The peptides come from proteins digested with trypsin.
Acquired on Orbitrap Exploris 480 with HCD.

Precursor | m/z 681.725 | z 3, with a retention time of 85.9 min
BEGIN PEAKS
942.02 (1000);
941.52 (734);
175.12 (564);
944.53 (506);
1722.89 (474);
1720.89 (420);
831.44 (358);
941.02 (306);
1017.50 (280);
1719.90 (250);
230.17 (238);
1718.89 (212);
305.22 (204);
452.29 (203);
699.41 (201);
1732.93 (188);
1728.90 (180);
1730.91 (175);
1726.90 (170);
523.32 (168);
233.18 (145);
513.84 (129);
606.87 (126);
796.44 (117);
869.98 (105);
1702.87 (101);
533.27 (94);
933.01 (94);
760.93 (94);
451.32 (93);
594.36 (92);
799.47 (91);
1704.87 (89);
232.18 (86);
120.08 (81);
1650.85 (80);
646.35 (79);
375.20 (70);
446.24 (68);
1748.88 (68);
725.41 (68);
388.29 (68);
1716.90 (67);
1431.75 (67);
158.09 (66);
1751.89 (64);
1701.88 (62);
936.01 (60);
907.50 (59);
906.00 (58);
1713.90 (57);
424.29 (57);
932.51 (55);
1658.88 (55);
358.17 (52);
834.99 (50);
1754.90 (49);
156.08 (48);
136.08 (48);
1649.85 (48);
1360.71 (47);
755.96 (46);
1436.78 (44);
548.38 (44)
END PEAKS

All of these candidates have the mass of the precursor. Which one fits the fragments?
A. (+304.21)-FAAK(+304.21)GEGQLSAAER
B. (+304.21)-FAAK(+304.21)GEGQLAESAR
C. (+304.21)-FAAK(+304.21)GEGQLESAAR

Option A. The matched b and y ions number 19 for A, 15 for B and 15 for C.

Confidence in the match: 99%
Labelled peaks:
mz,ion
120.08,immonium F
158.09,y1-17
175.12,y1
305.22,cleaved tag
358.17,y3-17
375.20,y3
424.29,a1
446.24,y4
452.29,b1
513.84,b4^2
523.32,b2
533.27,y5
594.36,b3
606.87,b6^2
646.35,y6
699.41,b8^2
725.41,y11^2
755.96,b9^2
760.93,y12^2
796.44,y13^2
799.47,b10^2
831.44,y8
834.99,b11^2
1017.50,y10